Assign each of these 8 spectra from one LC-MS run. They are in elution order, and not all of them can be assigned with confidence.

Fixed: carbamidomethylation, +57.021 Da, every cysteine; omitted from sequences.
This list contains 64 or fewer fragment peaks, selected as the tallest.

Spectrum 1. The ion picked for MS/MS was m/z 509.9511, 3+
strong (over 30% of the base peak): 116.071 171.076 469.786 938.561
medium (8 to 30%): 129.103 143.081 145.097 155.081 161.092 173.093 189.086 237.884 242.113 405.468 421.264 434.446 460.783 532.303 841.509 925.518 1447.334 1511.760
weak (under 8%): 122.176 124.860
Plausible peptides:
  STATASAPPLVKEAGK | 0.90
Formula: C66H114N18O23; Cleavages seen: 4 of 15; Neutral mass: 1526.831 Da
Fragment matches:
469.786,y9 2+
938.561,y9
171.076,b2-H2O
841.509,y8
242.113,b3-H2O
173.093,int TA
129.103,y1-H2O
189.086,b2
161.092,a2
145.097,int TA-CO
155.081,int TA-H2O
532.303,y5
421.264,y8 2+
460.783,y9-H2O 2+

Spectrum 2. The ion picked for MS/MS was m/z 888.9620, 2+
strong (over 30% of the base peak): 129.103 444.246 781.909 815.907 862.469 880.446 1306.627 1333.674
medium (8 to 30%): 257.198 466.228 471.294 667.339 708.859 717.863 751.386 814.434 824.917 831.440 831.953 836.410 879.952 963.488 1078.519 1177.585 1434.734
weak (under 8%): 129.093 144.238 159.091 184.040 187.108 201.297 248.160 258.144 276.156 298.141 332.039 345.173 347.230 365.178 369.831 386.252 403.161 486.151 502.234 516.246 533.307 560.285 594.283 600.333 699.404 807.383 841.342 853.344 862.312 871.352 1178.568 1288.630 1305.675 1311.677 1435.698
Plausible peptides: no reliable match
Neutral mass: 1775.909 Da

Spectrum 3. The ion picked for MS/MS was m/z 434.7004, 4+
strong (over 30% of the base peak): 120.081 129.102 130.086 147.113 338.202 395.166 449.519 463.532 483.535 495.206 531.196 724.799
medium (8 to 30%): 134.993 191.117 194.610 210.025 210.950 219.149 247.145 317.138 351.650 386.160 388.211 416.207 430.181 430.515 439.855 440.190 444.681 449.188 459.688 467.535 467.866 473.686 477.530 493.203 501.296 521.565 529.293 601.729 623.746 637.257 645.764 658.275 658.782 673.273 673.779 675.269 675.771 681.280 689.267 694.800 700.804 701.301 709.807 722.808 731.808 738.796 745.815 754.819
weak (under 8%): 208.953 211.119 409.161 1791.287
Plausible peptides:
  VFAPYNSEDARGMIK plus a calcium ion in place of two protons (+37.947 Da), site not determined | 0.40
Neutral mass: 1734.772 Da
Fragment matches:
120.081,immonium F
130.086,y1-NH3
338.202,y6 2+
129.102,y1-H2O
147.113,y1
219.149,a2
709.807,y12 2+
701.301,y12-NH3 2+
416.207,int ARGM
673.779,b12 2+ isotope
673.273,b12 2+
700.804,y12-H2O 2+
738.796,b13 2+
247.145,b2

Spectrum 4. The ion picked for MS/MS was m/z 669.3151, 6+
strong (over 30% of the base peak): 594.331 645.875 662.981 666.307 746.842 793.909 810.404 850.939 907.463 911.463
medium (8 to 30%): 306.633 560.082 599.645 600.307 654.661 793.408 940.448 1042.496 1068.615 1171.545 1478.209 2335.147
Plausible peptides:
  ELHQLLGRPHGFEANNTDGSN(+0.98)DISAYEMTTDQRYK selected as M+2 | 0.20
  ELHQLLGRPHGFEAN(+0.98)NTDGSNDISAYEMTTDQRYK selected as M+2 | 0.20
  ELHQLLGRPHGFEANNTDGSNDISAYEMTTDQRYK selected as M+3 | 0.10
  ELHQ(+0.98)LLGRPHGFEANNTDGSNDISAYEMTTDQRYK selected as M+2 | 0.05
Either deamidation, or the instrument picked a heavier isotope.
Neutral mass: 4009.847 Da (M+2 peak)
Fragment matches for the first candidate:
746.842,y12 2+
911.463,y7
594.331,y4
793.909,b14 2+ isotope
907.463,b16 2+
810.404,y6
793.408,b14 2+
1042.496,y8
1171.545,y9

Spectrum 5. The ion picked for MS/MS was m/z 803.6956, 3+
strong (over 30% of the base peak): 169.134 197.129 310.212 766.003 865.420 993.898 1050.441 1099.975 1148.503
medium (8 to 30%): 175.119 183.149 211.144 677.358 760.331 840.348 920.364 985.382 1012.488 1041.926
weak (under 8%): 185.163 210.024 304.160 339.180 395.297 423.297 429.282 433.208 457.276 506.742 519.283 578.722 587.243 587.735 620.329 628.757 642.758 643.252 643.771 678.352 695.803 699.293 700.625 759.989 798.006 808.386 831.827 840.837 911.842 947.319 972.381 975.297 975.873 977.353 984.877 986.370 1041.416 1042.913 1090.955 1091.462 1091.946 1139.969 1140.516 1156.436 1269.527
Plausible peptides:
  IPVIFCCENNQFGMGTSKER with a sodium ion in place of a proton (+21.982 Da); the site is not settled | 0.90
Neutral mass: 2408.065 Da
Fragment matches:
1050.441,y17 2+
993.898,y16 2+
1099.975,y18 2+
1148.503,y19 2+
766.003,y19 3+
197.129,int PV
310.212,b3
169.134,int PV-CO
865.420,y8
920.364,y15 2+
211.144,b2
1012.488,y9
985.382,y16-NH3 2+
183.149,a2
175.119,y1
677.358,y6
1041.926,y17-NH3 2+
760.331,y13 2+
840.348,y14 2+
1091.462,y18-NH3 2+
423.297,b4
911.842,y15-NH3 2+
433.208,y8 2+
506.742,y9 2+
519.283,y4
700.625,y17 3+
1090.955,y18-H2O 2+
1269.527,b10
620.329,y5
831.827,y14-NH3 2+
304.160,y2
339.180,y6 2+

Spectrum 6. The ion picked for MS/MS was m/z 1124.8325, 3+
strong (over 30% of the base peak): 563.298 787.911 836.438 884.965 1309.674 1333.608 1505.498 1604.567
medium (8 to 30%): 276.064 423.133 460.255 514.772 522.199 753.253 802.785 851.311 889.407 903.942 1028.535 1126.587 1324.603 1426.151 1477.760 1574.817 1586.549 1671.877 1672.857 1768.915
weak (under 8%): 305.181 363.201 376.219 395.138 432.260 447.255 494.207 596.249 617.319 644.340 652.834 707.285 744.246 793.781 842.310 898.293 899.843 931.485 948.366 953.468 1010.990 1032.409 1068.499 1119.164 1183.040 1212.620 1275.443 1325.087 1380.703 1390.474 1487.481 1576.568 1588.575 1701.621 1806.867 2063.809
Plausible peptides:
  CDFVGQPGFNDDDVPPPPAPSPPPSAASAAASAK and a calcium ion in place of two protons (+37.947 Da), position not fixed by the fragments | 0.90
Neutral mass: 3371.476 Da
Fragment matches:
884.965,y20 2+
1604.567,b14
787.911,y18 2+
1333.608,y28 2+
563.298,y13 2+
1505.498,b13
1309.674,y15
836.438,y19 2+
423.133,b3
1574.817,y18
1477.760,y17
1671.877,y19
1028.535,y12
1768.915,y20
514.772,y12 2+
1586.549,b14-H2O
276.064,b2
460.255,int PPPPA
522.199,b4
1426.151,y30 2+
1324.603,y28-H2O 2+
931.485,y11
1487.481,b13-H2O
1325.087,y28-NH3 2+
707.285,b6
1701.621,b15
2063.809,b19
1380.703,y16
305.181,y3
1212.620,y14
376.219,y4
1576.568,a14
1390.474,b12
1119.164,precursor-NH3 3+
363.201,int PPPA
494.207,a4
447.255,y5
1183.040,y25 2+
395.138,a3
1068.499,y23 2+

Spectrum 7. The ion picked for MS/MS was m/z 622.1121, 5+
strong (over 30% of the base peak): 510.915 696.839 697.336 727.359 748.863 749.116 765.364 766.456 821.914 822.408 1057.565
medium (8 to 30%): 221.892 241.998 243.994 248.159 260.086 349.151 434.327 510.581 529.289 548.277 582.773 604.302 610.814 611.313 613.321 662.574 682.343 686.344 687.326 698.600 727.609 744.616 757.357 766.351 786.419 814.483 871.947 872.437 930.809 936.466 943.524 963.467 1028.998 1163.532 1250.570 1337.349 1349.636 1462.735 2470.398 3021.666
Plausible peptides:
  ISDGSYGRVIDAEVLHGDEQLFWGERR selected as M+2 | 0.60
Neutral mass: 3105.524 Da (M+2 peak)
Fragment matches:
765.364,y12 2+
697.336,y11 2+ isotope
696.839,y11 2+
821.914,y13 2+
510.915,y12 3+ isotope
611.313,y9 2+ isotope
510.581,y12 3+
610.814,y9 2+
1462.735,b14
1028.998,y17 2+
686.344,y17 3+
548.277,y13 3+

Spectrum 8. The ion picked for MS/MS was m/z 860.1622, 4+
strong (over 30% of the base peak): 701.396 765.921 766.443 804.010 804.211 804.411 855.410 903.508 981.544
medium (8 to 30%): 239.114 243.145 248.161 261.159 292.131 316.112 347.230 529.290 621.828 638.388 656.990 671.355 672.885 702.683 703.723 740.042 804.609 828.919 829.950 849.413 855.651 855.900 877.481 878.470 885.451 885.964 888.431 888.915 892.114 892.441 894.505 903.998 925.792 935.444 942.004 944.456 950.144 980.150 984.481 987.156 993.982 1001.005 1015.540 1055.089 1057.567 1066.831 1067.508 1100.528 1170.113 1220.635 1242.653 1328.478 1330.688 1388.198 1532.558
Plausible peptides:
  HTEMYDGYTDDFGVFKEGPPTTLRLEYVR selected as M+1 | 0.99
Formula: C155H226N38O49S; Cleavages seen: 15 of 28; Neutral mass: 3436.620 Da (M+1 peak)
Fragment matches:
701.396,y12 2+
855.410,precursor-H2O 4+
765.921,y13 2+
903.508,y15 2+
981.544,y17 2+
829.950,y14 2+
855.651,precursor-NH3 4+
894.505,y15-H2O 2+
925.792,y24 3+
239.114,b2
672.885,y11 2+
1055.089,y18 2+
1220.635,y21 2+
1170.113,y20 2+
1532.558,b13
1388.198,y24 2+
1328.478,b11
703.723,y18 3+
855.900,precursor-NH3 4+ isotope
1330.688,y23 2+
1066.831,y27 3+
1100.528,y28 3+
980.150,y25 3+

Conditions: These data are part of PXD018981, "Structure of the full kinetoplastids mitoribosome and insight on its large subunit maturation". The study covers Leishmania tarentolae and Trypanosoma cruzi cruzi. The proteins were cleaved with trypsin. MS used: Q Exactive.